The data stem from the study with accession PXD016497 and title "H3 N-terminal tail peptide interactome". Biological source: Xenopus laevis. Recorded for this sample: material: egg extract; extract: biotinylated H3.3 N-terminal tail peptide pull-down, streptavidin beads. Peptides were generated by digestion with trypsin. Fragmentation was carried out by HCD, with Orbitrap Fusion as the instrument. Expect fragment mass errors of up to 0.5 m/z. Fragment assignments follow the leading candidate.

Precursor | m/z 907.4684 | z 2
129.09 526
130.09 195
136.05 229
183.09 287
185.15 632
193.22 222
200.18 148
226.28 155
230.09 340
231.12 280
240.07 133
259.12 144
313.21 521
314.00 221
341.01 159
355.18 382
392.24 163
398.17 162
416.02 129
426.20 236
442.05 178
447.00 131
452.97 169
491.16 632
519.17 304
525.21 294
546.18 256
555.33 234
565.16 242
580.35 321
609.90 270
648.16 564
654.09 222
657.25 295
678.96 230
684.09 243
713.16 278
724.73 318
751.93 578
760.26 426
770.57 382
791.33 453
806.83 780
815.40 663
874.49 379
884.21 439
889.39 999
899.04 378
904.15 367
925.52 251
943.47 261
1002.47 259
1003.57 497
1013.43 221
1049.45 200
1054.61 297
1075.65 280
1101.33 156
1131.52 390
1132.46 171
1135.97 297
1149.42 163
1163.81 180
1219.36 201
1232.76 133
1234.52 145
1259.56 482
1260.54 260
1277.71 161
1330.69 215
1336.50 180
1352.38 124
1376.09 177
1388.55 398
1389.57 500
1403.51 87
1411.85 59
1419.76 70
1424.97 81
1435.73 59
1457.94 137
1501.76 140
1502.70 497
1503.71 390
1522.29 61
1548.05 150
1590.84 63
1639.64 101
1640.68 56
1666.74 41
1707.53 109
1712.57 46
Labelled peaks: y6 (760.26), y7 (889.39), y8 (1002.47), y10 (1259.56), y11 (1388.55), y12 (1501.76), y13(2+) (815.40), b2 (185.15), b3 (313.21), b4 (426.20), b5 (555.33), b6 (684.09), b8 (925.52), b9 (1054.61), b14 (1639.64), a4 (398.17), y10 13C (1260.54), b14 13C (1640.68)
Call: IAQLEEQLEQEAKER, high
Elemental formula: C76H128N22O29; Observed mass: 1812.922 Da; Stretches of unproven order: I1-A2, Q10-E14